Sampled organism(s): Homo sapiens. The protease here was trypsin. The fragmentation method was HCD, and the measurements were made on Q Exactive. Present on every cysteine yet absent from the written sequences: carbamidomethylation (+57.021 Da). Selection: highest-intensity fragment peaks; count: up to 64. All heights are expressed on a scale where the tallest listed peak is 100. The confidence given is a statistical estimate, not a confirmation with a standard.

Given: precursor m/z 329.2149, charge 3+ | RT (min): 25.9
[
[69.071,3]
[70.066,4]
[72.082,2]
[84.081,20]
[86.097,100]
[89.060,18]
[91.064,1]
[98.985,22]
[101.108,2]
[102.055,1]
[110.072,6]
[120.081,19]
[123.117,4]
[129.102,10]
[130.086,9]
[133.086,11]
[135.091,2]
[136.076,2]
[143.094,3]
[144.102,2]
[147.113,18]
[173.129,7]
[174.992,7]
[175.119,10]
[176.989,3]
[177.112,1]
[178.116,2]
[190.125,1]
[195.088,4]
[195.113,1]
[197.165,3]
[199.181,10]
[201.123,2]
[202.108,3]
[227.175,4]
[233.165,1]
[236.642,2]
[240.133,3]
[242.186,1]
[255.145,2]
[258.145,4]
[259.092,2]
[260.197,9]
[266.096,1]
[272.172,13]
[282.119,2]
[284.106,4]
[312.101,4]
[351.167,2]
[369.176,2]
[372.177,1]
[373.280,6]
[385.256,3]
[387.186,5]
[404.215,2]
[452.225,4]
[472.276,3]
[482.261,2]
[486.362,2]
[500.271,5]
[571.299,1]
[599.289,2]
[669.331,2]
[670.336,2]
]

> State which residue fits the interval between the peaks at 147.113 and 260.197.
The difference is 113.084, which corresponds to leucine or isoleucine (L/I), residue mass 113.084.

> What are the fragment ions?
y1 +K: 147.113
y2 +I: 260.197
y3 +L: 373.280
y4 +L: 486.362
b2 +KE: 258.145
b3 +E: 387.186
b4 +I: 500.271
y1-H2O: 129.102
y1-NH3: 130.086
y2-H2O: 242.186
b2-H2O: 240.133
b3-H2O: 369.176
b4-H2O: 482.261
a1: 101.108
a4: 472.276
int IL-CO: 199.181
int IL: 227.175
int EE: 259.092
int EEI: 372.177
K-NH3 immonium: 84.081
L/I immonium: 86.097
E immonium: 102.055

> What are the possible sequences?
* KEEILLIK - 90%

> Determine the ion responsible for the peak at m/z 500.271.
The peak at m/z 500.271 is assigned to b4, which represents the first 4 residues (KEEI), charge 1+.

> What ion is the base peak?
m/z 86.097 is due to L/I immonium, that is, the immonium ion of leucine or isoleucine.

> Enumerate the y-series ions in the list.
y1, y2, y3 and y4.